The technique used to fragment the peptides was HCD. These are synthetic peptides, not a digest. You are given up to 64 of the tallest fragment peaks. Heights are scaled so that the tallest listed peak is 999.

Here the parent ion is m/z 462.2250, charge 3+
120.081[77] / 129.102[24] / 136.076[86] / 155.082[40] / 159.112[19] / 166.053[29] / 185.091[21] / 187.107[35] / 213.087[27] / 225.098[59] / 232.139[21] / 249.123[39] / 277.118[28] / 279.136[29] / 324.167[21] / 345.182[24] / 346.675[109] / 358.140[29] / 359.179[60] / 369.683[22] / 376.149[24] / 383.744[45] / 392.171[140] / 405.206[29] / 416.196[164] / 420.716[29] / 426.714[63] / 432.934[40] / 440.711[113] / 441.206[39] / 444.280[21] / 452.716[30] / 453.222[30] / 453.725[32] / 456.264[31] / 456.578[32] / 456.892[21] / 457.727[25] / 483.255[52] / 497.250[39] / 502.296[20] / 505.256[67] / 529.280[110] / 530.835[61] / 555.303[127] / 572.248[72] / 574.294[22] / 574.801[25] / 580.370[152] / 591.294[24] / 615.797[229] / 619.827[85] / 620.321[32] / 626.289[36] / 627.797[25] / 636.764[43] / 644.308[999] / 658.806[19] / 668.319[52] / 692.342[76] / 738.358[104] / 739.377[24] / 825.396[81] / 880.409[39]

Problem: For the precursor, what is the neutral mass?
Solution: Computed: 1383.653 Da. Method: (m/z − 1.00728) × 3.

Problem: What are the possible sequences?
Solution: PGFRVC[+57.0215]YIC[+57.0215]GR
Conf.: high

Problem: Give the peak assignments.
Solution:
644.31  y_10++
615.80  y_9++
392.17  y_3
440.71  b_7++
136.08  imm(Y)
120.08  imm(F)
505.26  y_4
359.18  b_6++
668.32  y_5
155.08  b_2
497.25  b_8++
880.41  b_7
232.14  y_2

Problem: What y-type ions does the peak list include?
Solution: y2, y3, y4, y5, y9 and y10.

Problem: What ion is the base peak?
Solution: m/z 644.308 is assigned as y_10++, that is, the last 10 residues (GFRVCYICGR), charge 2+.